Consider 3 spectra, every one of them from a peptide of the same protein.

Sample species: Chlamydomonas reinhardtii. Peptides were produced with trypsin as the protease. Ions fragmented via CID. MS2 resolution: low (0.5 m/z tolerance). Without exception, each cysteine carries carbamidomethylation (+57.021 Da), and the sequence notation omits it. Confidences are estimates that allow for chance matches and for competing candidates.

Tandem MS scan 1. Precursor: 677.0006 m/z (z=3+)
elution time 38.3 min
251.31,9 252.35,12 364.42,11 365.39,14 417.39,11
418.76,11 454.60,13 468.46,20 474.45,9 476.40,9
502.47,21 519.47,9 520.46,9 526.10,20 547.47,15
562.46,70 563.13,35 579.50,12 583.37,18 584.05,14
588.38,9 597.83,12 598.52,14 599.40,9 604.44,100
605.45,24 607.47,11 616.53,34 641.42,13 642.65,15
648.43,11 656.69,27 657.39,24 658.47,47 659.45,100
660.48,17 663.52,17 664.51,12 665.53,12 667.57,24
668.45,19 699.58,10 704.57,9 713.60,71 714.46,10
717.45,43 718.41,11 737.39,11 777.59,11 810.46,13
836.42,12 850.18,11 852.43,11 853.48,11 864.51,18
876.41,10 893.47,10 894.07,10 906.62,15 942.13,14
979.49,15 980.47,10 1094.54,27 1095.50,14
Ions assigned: 418.76 is b7^2+, 468.46 is b8^2+, 526.10 is b9^2+, 583.37 is b10^2+, 604.44 is y6, 605.45 is y6 M+1, 704.57 is b12-H2O^2+, 713.60 is b12^2+, 717.45 is y7, 718.41 is y7 M+1, 737.39 is b6, 777.59 is b14^2+, 836.42 is b7, 864.51 is y8, 893.47 is y16^2+, 906.62 is b16^2+, 942.13 is b17^2+, 979.49 is y9, 980.47 is y9 M+1, 1094.54 is y10, 1095.50 is y10 M+1
Rank 1: NEHKEVVVDDFLGAEEAK
Match confidence: 0.99

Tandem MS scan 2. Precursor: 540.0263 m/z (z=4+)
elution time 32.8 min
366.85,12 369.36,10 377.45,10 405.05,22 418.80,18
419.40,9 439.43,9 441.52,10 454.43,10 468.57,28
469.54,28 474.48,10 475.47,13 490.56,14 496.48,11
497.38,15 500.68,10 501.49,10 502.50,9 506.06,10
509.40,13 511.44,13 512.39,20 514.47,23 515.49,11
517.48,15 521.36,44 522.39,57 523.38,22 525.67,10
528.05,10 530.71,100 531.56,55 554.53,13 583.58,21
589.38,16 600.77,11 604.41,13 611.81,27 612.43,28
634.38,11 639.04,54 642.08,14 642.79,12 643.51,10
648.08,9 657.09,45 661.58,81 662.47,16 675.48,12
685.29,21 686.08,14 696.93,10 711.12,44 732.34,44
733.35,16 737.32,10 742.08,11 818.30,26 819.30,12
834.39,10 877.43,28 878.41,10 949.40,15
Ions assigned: 369.36 is b6^2+, 475.47 is y4, 525.67 is b9^2+, 554.53 is y10^2+, 583.58 is b10^2+, 604.41 is y5, 611.81 is y11^2+, 639.04 is y17^3+, 657.09 is b11^2+, 661.58 is y12^2+, 675.48 is y6, 711.12 is y13^2+, 732.34 is y7, 733.35 is y7 M+1, 737.32 is b6, 742.08 is b13^2+
Rank 1: NEHKEVVVDDFLGAEEAKK
Match confidence: 0.99

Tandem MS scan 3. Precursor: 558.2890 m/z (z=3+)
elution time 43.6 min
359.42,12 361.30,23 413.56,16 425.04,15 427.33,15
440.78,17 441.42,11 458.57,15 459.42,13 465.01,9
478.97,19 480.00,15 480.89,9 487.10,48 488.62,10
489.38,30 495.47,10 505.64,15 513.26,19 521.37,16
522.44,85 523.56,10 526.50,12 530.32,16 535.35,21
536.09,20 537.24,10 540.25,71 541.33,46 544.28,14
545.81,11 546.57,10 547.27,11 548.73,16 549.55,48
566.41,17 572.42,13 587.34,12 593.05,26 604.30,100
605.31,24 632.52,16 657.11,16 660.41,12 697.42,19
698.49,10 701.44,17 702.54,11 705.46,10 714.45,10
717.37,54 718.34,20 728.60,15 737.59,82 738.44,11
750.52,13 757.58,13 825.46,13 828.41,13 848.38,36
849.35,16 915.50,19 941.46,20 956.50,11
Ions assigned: 361.30 is y3, 413.56 is b8^2+, 478.97 is b9^2+, 535.35 is b10^2+, 566.41 is b6, 593.05 is b11^2+, 604.30 is y5, 605.31 is y5 M+1, 632.52 is y11^2+, 657.11 is b12^2+, 697.42 is b7, 698.49 is b7 M+1, 717.37 is y6, 718.34 is y6 M+1, 737.59 is y13^2+, 825.46 is b8, 848.38 is y7, 849.35 is y7 M+1, 956.50 is b9
Rank 1: AKPIGVMQMLDQGER
Match confidence: 0.99

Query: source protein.
Soluble inorganic pyrophosphatase 2 (ppa2, Q949J1).

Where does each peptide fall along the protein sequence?
AKPIGVMQMLDQGER (96-110), NEHKEVVVDDFLGAEEAK (151-168), NEHKEVVVDDFLGAEEAKK (151-169).

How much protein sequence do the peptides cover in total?
Residue count: 34 covered of 192 total (18%).